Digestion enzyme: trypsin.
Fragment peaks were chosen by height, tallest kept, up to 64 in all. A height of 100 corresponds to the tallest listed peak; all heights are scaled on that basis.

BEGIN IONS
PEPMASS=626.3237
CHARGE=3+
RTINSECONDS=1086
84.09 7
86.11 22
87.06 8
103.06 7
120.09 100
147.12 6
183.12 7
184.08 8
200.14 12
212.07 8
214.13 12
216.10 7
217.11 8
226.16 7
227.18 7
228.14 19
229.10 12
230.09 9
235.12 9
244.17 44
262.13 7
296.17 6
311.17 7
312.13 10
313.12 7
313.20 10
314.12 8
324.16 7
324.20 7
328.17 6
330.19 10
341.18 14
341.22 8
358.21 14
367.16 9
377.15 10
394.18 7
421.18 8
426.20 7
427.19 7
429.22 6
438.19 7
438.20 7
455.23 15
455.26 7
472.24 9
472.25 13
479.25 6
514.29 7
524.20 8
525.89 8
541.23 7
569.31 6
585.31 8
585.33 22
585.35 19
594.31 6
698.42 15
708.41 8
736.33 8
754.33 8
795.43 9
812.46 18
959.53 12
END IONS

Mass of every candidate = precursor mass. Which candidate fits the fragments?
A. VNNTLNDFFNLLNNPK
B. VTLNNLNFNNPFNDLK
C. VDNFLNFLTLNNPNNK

A
Matched fragment ions of the b and y series: 10 for A, 1 for B and 3 for C.

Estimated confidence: 98%
Marked peaks: 147.12 [y1], 214.13 [b2], 226.16 [y2-H2O], 244.17 [y2], 328.17 [b3], 341.18 [y3-NH3], 341.22 [y6-NH3++], 358.21 [y3], 377.15 [internal-NDF], 429.22 [b4], 455.23 [y4-NH3], 472.25 [y4], 585.33 [y5], 698.42 [y6], 754.33 [b7-NH3], 795.43 [y7-NH3], 812.46 [y7], 959.53 [y8]